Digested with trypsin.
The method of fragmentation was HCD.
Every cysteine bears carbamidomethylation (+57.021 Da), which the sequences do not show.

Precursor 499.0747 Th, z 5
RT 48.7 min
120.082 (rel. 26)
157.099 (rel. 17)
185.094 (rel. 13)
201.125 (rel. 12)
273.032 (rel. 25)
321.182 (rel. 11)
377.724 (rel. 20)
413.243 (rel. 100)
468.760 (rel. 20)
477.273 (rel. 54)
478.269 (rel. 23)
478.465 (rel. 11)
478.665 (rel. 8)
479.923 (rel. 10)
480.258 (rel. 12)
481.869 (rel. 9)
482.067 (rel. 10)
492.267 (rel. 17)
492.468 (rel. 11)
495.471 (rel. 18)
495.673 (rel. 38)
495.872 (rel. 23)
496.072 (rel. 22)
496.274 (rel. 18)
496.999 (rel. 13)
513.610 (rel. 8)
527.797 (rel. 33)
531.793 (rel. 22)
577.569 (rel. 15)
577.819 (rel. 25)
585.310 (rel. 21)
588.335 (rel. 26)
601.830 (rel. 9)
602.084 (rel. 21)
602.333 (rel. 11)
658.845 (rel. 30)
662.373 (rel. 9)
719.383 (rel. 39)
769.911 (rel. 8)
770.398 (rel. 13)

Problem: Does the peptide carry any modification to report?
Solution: No modification to report.

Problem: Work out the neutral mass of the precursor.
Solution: Neutral mass = 5 × (m/z − 1.00728) = 2490.337 Da.

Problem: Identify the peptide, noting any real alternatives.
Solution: SPVQKNTVHAIFDTQAIFYRR [99%]

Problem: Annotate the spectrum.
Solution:
- 321.182: y4^2
- 377.724: y5^2
- 413.243: y6^2
- 477.273: y7^2
- 527.797: y8^2
- 585.310: y9^2
- 658.845: y10^2
- 185.094: b2
- 496.274: b9^2
- 531.793: b10^2
- 588.335: b11^2
- 719.383: b13^2
- 479.923: b13^3
- 769.911: b14^2
- 513.610: b14^3
- 468.760: y7-17^2
- 157.099: a2
- 495.471: precursor-18^5
- 495.673: precursor-17^5
- 201.125: int. TV
- 120.082: F immonium
- 480.258: b13^3 iso1
- 495.872: precursor-17^5 iso1
- 496.072: precursor-17^5 iso2

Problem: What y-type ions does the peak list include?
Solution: y4, y5, y6, y7, y8, y9 and y10.

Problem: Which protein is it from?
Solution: Calpain-6 (CAPN6, Q9Y6Q1), residues 552 to 572.

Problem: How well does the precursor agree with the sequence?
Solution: That is an error of +9.6 ppm, since the calculated m/z is 499.0699.